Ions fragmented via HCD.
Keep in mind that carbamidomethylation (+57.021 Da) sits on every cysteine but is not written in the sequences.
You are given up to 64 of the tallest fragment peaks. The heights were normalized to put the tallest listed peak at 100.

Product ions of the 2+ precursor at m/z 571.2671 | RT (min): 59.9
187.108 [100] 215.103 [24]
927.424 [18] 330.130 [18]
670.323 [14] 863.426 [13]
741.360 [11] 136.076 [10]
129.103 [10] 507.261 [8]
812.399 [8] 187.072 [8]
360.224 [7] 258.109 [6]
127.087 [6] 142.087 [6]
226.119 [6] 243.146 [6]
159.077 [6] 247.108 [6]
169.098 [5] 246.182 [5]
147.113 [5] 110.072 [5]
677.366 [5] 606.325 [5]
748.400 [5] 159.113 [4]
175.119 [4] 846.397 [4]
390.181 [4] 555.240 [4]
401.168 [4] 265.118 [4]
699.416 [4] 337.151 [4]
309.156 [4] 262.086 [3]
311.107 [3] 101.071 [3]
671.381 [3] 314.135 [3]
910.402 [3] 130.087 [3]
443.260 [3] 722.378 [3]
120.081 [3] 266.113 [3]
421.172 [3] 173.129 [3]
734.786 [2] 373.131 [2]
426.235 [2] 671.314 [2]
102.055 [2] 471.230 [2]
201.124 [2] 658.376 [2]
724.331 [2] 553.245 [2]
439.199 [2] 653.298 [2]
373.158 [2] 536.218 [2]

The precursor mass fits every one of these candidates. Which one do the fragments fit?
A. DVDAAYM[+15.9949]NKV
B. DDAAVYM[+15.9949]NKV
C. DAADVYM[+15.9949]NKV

A

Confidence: very strong
Annotated peaks: 246.182 y2+ +KV, 360.224 y3+ +N, 507.261 y4+ +M[+15.9949], 670.323 y5+ +Y, 741.360 y6+ +A, 812.399 y7+ +A, 927.424 y8+ +D, 215.103 b2+ +DV, 330.130 b3+ +D, 401.168 b4+ +A, 443.260 y4-CH4SO+, 606.325 y5-CH4SO+, 653.298 y5-NH3+, 677.366 y6-CH4SO+, 724.331 y6-NH3+, 748.400 y7-CH4SO+, 863.426 y8-CH4SO+, 910.402 y8-NH3+, 187.108 a2+, 159.077 int. DA-CO, 187.072 int. DA, 243.146 int. NK, 258.109 int. DAA, 262.086 int. M[+15.9949]N, 311.107 int. YM[+15.9949], 390.181 int. M[+15.9949]NK, 421.172 int. DAAY, 553.245 int. YM[+15.9949]NK, 136.076 immonium Y